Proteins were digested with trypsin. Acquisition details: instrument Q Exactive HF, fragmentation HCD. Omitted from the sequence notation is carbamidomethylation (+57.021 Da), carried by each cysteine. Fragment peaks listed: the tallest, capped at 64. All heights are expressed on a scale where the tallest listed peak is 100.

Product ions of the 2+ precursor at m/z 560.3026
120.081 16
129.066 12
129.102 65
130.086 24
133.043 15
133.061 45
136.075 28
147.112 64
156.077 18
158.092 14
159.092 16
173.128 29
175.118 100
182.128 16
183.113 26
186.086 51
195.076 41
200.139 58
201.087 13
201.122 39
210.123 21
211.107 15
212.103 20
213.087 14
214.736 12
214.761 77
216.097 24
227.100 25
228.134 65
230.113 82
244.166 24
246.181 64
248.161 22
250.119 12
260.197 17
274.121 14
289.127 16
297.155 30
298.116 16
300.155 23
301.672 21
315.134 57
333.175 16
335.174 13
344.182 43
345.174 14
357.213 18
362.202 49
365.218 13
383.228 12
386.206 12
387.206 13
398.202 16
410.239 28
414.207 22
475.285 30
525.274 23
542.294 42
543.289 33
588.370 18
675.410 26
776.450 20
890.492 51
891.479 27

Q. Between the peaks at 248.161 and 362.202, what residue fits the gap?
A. The gap equals 114.041 and corresponds to asparagine (N), which has a residue mass of 114.043.

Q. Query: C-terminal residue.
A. Residue: lysine (K).

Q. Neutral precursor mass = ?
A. The m/z less the proton mass (1.00728), all multiplied by 2, is 1118.591 Da.

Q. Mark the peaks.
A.
y1 147.112
y2 248.161
y3 362.202
y4 475.285
y5 588.370
y7 776.450
y8 890.492
b2 230.113
y1-H2O 129.102
y1-NH3 130.086
y3-NH3 345.174
b2-H2O 212.103
b2-NH3 213.087

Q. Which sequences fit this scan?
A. TQNTSLINTK 0.99